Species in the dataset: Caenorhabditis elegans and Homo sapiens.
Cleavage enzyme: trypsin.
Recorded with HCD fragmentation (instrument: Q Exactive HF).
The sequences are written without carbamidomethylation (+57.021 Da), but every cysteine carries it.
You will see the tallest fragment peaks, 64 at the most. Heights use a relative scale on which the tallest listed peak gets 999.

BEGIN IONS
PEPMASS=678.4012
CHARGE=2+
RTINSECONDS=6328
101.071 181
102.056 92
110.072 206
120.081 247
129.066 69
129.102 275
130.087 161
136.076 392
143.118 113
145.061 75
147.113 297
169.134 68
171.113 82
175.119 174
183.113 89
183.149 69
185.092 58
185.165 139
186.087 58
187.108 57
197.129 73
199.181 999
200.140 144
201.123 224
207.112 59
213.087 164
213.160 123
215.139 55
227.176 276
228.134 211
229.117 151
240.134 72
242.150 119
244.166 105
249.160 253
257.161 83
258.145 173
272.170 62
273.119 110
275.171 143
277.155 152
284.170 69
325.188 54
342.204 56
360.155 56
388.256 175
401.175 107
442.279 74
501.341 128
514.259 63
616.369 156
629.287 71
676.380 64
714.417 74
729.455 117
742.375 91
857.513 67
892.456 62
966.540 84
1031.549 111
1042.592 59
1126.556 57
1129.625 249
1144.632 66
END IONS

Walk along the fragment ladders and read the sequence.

The precursor m/z of 678.4012 at charge 2+ translates to a neutral mass of 1354.788 Da.

We read the y series from the C-terminus, starting from water plus a proton (19.018):
y1 147.113: +128.095 = K
y2 275.171: +128.058 = Q
y3 388.256: +113.085 = L/I
y4 501.341: +113.085 = L/I
y5 616.369: +115.028 = D
y6 729.455: +113.086 = L/I
y7 857.513: +128.058 = Q
y9 1042.592: +185.079 = a gap that fits A + N, or G + Q (order open)
y10 1129.625: +87.033 = S
Spacing between the final y ion and MH+: 226.17 = a gap consistent with L/I + L/I

Reading, N- to C-terminus: [226.17]S[185.079]QLDLLQK (unresolved stretches are given as masses). L stands for leucine or isoleucine, which have the same mass.

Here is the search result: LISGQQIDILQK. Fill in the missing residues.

226.17 = LI (calculated 226.168)
185.079 = GQ (calculated 185.080)
The peptide's calculated mass is 1354.782 Da.

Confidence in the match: secure, 99%
Peaks accounted for:
imm(Q): 101.071
y1-H2O: 129.102
y1-NH3: 130.087
y1: 147.113
a2: 199.181
b2: 227.176
y2-H2O: 257.161
y2-NH3: 258.145
int(SGQ): 273.119
y2: 275.171
int(IDI): 342.204
y3: 388.256
y4: 501.341
y5: 616.369
y6: 729.455
y7: 857.513
y9: 1042.592
y10: 1129.625